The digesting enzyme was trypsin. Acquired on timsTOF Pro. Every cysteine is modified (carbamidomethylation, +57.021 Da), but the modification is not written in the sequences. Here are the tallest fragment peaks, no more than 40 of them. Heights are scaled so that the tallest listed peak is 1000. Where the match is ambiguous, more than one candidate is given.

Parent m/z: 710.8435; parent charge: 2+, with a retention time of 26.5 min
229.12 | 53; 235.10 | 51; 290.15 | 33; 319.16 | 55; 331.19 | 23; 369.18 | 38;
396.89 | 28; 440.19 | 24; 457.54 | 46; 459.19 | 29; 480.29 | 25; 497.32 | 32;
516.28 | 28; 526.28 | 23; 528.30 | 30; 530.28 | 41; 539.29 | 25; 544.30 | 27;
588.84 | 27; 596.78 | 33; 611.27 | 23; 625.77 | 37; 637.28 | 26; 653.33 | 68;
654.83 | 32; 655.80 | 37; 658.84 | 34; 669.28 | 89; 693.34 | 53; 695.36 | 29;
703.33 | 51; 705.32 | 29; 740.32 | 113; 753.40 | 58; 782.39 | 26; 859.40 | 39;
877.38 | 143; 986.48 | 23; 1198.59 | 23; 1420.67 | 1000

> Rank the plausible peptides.
DLTTLHASYEDR
ID confidence: 0.99

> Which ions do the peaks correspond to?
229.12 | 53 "b2"; 235.10 | 51 "n/a"; 290.15 | 33 "y2"; 319.16 | 55 "n/a"; 331.19 | 23 "n/a"; 369.18 | 38 "n/a";
396.89 | 28 "n/a"; 440.19 | 24 "n/a"; 457.54 | 46 "n/a"; 459.19 | 29 "n/a"; 480.29 | 25 "n/a"; 497.32 | 32 "n/a";
516.28 | 28 "n/a"; 526.28 | 23 "b5-H2O"; 528.30 | 30 "n/a"; 530.28 | 41 "n/a"; 539.29 | 25 "n/a"; 544.30 | 27 "b5";
588.84 | 27 "n/a"; 596.78 | 33 "y10++"; 611.27 | 23 "n/a"; 625.77 | 37 "n/a"; 637.28 | 26 "n/a"; 653.33 | 68 "y11++";
654.83 | 32 "n/a"; 655.80 | 37 "n/a"; 658.84 | 34 "n/a"; 669.28 | 89 "y5"; 693.34 | 53 "n/a"; 695.36 | 29 "n/a";
703.33 | 51 "n/a"; 705.32 | 29 "n/a"; 740.32 | 113 "y6"; 753.40 | 58 "n/a"; 782.39 | 26 "n/a"; 859.40 | 39 "n/a";
877.38 | 143 "y7"; 986.48 | 23 "n/a"; 1198.59 | 23 "n/a"; 1420.67 | 1000 "p"